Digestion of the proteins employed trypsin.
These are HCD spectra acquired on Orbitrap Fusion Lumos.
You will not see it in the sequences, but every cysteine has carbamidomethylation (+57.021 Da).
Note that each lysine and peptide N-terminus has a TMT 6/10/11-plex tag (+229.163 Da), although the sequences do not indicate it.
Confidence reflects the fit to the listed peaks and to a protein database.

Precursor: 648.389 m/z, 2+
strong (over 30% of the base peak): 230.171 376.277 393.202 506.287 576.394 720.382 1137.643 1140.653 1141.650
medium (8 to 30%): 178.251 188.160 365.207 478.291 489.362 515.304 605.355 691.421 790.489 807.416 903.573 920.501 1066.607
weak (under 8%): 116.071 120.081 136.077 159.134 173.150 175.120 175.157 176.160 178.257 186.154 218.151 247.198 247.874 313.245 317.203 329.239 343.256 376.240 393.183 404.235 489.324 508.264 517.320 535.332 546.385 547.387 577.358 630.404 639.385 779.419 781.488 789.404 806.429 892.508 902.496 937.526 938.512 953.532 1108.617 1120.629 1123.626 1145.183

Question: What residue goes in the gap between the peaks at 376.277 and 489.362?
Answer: Between the peaks lies a gap of 113.085, matching leucine or isoleucine (L/I), for which the residue mass is 113.084.

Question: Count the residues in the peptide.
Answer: Number of residues: 7.

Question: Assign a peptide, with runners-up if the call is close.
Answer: M(diox)IVDSLK - 0.90

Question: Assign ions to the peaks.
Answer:
230.17 cleaved tag
365.21 a1
376.28 y1
393.20 b1
478.29 a2
489.36 y2
506.29 b2
576.39 y3
577.36 a3
605.36 b3
639.39 p-H2O^2
691.42 y4
720.38 b4
779.42 a5
789.40 b5-H2O
790.49 y5
807.42 b5
892.51 a6
902.50 b6-H2O
903.57 y6
920.50 b6

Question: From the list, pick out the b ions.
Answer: b1, b2, b3, b4, b5 and b6.